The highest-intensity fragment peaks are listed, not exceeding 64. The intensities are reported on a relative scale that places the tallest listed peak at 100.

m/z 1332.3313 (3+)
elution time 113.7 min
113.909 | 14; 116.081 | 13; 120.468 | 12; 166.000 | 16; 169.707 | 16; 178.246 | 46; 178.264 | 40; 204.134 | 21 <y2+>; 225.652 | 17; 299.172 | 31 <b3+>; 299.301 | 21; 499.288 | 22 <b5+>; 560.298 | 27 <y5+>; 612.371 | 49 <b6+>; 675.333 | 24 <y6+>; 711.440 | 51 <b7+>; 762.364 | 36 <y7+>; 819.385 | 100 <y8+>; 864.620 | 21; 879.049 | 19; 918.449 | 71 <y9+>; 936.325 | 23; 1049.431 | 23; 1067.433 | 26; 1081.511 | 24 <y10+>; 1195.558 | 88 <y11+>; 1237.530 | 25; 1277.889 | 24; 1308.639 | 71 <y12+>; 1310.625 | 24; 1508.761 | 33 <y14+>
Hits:
1. VAQSLIVPTNTGNM(ox)YTASVYAAFASLLNYVGSDDLQGK | 0.90
Mods: oxidation on M14 | Elemental formula: C177H276N44O59S | Monoisotopic mass: 3993.9670 Da | Explained intensity: 63% | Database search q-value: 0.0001 | Observed mass: 3993.972 Da | Order not fixed by the main ion series: V1-Q3, S4-L5, P8-A24, S25-L26, D34-Q36, G37-K38

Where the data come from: The sample: organism: Saccharomyces cerevisiae. The proteins had been digested by trypsin. For these spectra the fragmentation method was HCD.